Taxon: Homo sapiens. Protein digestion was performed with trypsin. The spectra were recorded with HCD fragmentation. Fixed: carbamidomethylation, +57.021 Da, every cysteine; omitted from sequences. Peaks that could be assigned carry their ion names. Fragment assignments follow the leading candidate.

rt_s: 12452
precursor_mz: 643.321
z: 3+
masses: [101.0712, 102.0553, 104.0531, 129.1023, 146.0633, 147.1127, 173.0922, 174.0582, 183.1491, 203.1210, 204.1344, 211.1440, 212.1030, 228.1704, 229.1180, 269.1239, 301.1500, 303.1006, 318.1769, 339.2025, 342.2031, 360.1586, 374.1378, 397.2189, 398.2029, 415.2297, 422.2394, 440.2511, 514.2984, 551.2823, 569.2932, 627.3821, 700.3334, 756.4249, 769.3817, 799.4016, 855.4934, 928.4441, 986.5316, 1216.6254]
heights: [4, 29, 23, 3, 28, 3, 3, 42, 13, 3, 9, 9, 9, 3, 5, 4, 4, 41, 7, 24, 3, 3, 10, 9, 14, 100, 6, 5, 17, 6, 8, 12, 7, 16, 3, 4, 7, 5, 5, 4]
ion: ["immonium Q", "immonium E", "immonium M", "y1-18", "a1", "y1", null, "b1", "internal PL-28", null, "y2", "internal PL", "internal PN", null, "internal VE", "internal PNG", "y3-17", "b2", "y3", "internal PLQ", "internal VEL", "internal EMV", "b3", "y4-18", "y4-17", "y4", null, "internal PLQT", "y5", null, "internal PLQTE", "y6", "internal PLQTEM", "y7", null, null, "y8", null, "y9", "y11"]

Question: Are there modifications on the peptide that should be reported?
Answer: Yes, record acetylation on the N-terminus.

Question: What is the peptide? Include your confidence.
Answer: {"[Acetyl]-MEAPLQTEMVELVPNGK": 0.99}

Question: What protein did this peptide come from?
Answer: Sodium-coupled neutral amino acid transporter 3 (SLC38A3, Q99624), residues 1 to 17.

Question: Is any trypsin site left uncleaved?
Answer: None present.